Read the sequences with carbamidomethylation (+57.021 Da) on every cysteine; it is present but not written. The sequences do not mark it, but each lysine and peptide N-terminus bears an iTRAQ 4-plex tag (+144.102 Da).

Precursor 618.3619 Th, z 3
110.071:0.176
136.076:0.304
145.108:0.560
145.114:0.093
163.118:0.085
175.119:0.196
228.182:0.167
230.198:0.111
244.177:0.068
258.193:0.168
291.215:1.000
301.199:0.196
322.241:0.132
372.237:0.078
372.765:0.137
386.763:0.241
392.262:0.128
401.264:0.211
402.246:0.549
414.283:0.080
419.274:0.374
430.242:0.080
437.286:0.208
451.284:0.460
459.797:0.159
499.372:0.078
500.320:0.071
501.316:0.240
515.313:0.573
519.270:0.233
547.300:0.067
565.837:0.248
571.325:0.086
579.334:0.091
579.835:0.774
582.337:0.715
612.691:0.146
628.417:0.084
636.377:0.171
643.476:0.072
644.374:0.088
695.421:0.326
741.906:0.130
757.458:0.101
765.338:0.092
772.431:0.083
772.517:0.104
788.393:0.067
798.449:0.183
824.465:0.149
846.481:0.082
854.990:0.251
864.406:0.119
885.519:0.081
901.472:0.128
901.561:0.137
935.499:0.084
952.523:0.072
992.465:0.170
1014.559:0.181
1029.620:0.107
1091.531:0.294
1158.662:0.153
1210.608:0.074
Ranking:
- ILKEEQELYQK - 99%
Elemental formula: C76[13C]9H141N18[15N]3O24; Calculated mass: 1852.0671 Da; Precursor error: -1.8 ppm; Explained intensity: 64%; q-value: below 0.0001
What each peak is: 291.215 y1 +K | 419.274 y2 +Q | 582.337 y3 +Y | 695.421 y4 +L | 824.465 y5 +E | 952.523 y6 +Q | 1210.608 y8 +EE | 741.906 y9^2+ +K | 798.449 y10^2+ +L | 258.193 b1 +I | 643.476 b3 +LK | 322.241 b3^2+ | 772.517 b4 +E | 386.763 b4^2+ | 901.561 b5 +E | 451.284 b5^2+ | 1029.620 b6 +Q | 515.313 b6^2+ | 1158.662 b7 +E | 579.835 b7^2+ | 636.377 b8^2+ +L | 401.264 y2-H2O | 402.246 y2-NH3 | 935.499 y6-NH3 | 571.325 b7-NH3^2+ | 230.198 a1 | 612.691 parent-NH3^3+ | 644.374 int. LKEE | 136.076 immonium Y | 145.108 whole tag

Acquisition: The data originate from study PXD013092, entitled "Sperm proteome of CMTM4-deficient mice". Sample from Mus musculus. Conditions of this sample: material: sperm; itraq mix: Cmtm4 knockout and wild type. The digestion used trypsin. The measurements were made on Q Exactive.